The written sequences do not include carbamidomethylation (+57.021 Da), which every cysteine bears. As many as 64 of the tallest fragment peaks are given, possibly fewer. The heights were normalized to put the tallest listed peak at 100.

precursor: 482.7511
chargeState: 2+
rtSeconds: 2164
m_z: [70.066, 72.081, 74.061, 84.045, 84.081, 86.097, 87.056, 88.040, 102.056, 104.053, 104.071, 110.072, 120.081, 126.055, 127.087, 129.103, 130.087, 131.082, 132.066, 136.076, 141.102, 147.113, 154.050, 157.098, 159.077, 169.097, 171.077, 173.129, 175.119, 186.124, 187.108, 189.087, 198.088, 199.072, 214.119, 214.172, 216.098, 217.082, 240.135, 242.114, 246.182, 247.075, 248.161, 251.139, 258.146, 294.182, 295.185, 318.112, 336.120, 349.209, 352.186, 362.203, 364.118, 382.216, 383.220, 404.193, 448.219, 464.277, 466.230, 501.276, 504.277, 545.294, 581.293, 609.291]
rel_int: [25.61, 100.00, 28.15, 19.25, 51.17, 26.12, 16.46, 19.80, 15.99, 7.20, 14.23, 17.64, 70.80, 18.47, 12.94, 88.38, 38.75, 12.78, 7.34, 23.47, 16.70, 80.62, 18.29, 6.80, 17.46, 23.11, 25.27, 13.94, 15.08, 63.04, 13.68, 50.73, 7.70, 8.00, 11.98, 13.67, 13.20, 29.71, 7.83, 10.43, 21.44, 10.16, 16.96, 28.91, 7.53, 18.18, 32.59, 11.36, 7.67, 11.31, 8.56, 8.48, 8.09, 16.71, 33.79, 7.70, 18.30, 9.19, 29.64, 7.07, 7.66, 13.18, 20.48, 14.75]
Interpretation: SEATNLTTK
How sure: probable
Elemental formula: C39H69N11O17
Calculated monoisotopic mass: 963.4873 Da
Error: +0.4 ppm
Intensity explained: 34%
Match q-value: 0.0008
Peak labels:
  129.103 y1-H2O+
  147.113 y1+
  84.081 K-NH3 immonium
  189.087 a2+
  130.087 y1-NH3+
  217.082 b2+
  74.061 T immonium
  86.097 L/I immonium
  84.045 E-H2O immonium
  248.161 y2+
  87.056 N immonium
  102.056 E immonium
  349.209 y3+
  199.072 b2-H2O+

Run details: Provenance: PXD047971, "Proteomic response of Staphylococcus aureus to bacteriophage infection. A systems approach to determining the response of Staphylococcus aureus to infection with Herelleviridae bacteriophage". In terms of species, the sample is from Staphylococcus aureus. Sample conditions: strain: SA191REV (sequence type 239); material: cells; medium: LB. Peptides were generated by digestion with trypsin. The instrument in this experiment was Q Exactive HF.